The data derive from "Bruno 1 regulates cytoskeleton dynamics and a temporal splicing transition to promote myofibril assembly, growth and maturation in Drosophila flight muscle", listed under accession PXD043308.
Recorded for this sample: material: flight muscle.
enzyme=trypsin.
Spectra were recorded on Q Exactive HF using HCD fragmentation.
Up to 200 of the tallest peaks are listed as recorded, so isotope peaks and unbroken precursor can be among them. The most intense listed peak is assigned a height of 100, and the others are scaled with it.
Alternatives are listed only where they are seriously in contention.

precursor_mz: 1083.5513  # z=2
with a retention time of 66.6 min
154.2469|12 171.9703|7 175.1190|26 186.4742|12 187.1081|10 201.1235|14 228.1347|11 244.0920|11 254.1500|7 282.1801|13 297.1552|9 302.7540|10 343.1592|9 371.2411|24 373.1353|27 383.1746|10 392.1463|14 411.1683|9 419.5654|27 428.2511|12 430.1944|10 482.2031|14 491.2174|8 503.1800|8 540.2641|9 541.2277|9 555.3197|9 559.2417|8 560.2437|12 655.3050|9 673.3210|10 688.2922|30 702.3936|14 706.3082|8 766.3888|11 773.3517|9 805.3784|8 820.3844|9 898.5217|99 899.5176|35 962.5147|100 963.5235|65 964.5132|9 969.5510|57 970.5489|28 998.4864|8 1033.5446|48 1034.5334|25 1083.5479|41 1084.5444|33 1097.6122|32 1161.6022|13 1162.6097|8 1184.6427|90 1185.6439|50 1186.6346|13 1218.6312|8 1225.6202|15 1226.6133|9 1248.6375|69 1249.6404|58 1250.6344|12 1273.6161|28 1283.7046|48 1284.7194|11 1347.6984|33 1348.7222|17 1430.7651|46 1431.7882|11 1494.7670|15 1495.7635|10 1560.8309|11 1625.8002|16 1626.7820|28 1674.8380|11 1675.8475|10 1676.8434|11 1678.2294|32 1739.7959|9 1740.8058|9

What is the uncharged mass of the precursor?
2165.088 Da, from (m/z − 1.00728) × 2.

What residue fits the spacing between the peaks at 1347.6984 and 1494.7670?
The two peaks differ by 147.0686; this matches phenylalanine (F), residue mass 147.0684.

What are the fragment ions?
y1 +R	175.1190
y3 +PV	371.2411
y6 +FTM(+15.99)	766.3888
y8 +PV	962.5147
y9 +A	1033.5446
y10 +Q	1161.6022
y11 +S	1248.6375
y12 +V	1347.6984
y13 +F	1494.7670
b2 +IS	201.1235
b4 +VQ	428.2511
y5-CH4SO	555.3197
y6-CH4SO	702.3936
y9-CH4SO	969.5510
y10-CH4SO	1097.6122
y11-CH4SO	1184.6427
y12-CH4SO	1283.7046
y15-CH4SO	1674.8380
b3-H2O	282.1801
b6-NH3	655.3050
parent²⁺	1083.5479
internal QAP	297.1552
internal VQD	343.1592
internal QDE	373.1353
internal DEF	392.1463
internal SVQD	430.1944
y8 M+1	963.5235
y9-CH4SO M+1	970.5489
y10 M+1	1162.6097
y11-CH4SO M+1	1185.6439
y11 M+1	1249.6404
y11 M+2	1250.6344
y13 M+1	1495.7635
y15-CH4SO M+1	1675.8475
y15-CH4SO M+2	1676.8434

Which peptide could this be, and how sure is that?
ISVQDEFVSQAPVFTM(+15.99)PVR, probability 99%

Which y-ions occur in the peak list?
y1, y3, y6, y8, y9, y10, y11, y12 and y13.

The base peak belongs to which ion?
That's y8 at m/z 962.5147, in other words the last 8 residues (PVFTMPVR), charge 1+.